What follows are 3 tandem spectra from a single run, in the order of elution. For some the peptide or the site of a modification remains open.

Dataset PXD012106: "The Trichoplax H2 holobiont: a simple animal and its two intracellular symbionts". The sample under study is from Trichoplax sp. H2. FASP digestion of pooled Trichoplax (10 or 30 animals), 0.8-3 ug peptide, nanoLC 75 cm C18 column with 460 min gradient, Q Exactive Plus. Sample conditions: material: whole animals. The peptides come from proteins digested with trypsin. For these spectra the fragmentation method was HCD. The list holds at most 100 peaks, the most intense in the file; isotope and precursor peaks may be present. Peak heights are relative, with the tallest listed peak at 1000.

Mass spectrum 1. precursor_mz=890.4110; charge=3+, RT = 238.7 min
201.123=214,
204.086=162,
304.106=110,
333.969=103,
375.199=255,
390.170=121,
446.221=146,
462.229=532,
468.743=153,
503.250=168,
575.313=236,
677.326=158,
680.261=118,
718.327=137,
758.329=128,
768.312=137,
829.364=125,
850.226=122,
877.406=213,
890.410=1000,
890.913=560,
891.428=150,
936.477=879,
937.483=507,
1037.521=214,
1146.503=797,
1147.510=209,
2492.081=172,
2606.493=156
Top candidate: EVANEGDALIAGGM[Oxidation]C[Carbamidomethyl]QTPTYLSGGNK, 0.60; else anything else, 0.40
Ion assignments:
mz,ion
375.199,y4
462.229,y5
575.313,y6
936.477,y9
468.743,y9²⁺
1037.521,y10
829.364,y16²⁺
768.312,b8-H2O
201.123,a2
890.410,precursor³⁺
937.483,y9 isotope

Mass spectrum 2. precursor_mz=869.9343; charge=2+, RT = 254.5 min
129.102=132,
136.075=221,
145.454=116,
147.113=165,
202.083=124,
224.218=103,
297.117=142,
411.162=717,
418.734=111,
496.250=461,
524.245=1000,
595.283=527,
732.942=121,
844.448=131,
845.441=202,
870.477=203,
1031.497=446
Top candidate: [Gln->pyro-Glu]-QNANIALADGNIDEGIK, 0.90
Ion assignments:
mz,ion
147.113,y1
845.441,y8
1031.497,y10
297.117,b3
411.162,b4
524.245,b5
595.283,b6
129.102,y1-H2O
496.250,a5

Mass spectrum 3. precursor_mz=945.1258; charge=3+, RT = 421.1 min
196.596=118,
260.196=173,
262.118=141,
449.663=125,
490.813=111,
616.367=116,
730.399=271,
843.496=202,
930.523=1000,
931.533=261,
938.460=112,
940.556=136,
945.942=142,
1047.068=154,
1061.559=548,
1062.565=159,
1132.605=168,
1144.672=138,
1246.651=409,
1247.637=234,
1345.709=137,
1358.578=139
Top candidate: GFGYTEFEDLESLVNAMSLNDQLLK, 0.90
Ion assignments:
mz,ion
260.196,y2
616.367,y5
730.399,y6
843.496,y7
930.523,y8
1061.559,y9
1132.605,y10
1246.651,y11
1345.709,y12
262.118,b3
931.533,y8 isotope
1062.565,y9 isotope